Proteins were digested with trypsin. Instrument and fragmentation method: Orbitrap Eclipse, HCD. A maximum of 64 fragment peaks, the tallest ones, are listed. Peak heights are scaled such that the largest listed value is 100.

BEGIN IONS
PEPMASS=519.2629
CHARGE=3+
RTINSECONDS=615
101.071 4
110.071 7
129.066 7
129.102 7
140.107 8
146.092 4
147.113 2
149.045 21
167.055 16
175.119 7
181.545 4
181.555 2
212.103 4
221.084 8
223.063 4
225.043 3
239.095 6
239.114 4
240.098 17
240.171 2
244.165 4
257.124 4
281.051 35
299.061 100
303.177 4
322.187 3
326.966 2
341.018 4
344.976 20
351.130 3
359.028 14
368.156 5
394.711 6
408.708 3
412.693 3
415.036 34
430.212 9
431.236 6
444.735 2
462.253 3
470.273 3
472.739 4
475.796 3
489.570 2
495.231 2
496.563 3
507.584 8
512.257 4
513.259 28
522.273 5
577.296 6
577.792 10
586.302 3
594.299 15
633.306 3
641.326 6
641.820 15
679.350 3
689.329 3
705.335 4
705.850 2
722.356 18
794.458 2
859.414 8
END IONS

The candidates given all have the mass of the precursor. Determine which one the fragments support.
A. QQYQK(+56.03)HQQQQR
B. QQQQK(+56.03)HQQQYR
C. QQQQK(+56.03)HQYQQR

C, which is QQQQK(+56.03)HQYQQR. Per candidate, the matched b and y ions number 4 for A, 8 for B and 10 for C.

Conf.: fairly high
Explained peaks: 101.071 a1; 110.071 immonium H; 175.119 y1; 239.114 b2-H2O; 240.098 b2-NH3; 257.124 b2; 303.177 y2; 368.156 b3-NH3; 408.708 b6-H2O^2; 430.212 y6^2; 431.236 y3; 472.739 b7-H2O^2; 495.231 b4-H2O; 513.259 precursor-H2O^3; 522.273 y7^2; 577.792 y8-NH3^2; 586.302 y8^2; 594.299 y4; 641.820 y9-NH3^2; 679.350 b5-H2O; 705.335 y5-NH3; 705.850 y10-NH3^2; 722.356 y5; 859.414 y6